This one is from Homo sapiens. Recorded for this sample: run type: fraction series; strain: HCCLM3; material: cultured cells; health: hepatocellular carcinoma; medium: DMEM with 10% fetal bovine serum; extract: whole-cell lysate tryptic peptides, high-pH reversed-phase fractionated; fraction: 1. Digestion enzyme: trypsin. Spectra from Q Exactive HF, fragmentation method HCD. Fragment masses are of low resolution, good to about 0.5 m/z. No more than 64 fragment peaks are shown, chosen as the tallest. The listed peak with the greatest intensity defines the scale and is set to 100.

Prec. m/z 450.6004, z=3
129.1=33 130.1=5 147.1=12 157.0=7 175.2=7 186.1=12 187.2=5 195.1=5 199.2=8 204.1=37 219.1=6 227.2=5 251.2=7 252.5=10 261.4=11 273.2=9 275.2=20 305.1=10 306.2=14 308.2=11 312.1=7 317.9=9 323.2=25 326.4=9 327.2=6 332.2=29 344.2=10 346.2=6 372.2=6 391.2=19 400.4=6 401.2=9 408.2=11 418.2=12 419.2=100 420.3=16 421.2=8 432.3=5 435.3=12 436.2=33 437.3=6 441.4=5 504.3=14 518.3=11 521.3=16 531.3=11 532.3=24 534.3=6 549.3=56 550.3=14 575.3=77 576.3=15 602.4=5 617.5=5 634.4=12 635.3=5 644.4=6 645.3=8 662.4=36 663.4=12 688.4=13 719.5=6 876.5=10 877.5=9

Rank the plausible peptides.
QGHLLLIGVSGAGK
Confidence: firm, 99%

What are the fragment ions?
y1 147.1 | y2 204.1 | y3 275.2 | y4 332.2 | y5 419.2 | y6 518.3 | y7 575.3 | y8 688.4 | b2 186.1 | b3 323.2 | b4 436.2 | b5 549.3 | b6 662.4 | y1-H2O 129.1 | b3-H2O 305.1 | b4-H2O 418.2 | b5-H2O 531.3 | b5-NH3 532.3 | b6-H2O 644.4 | a5 521.3 | a6 634.4 | y9(2+) or y5-H2O 401.2 | y5+i 420.3 | b4+i 437.3 | b5+i 550.3 | y7+i 576.3 | b6+i 663.4

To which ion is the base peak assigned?
The peak at m/z 419.2 is y5: the last 5 residues (SGAGK), charge 1+.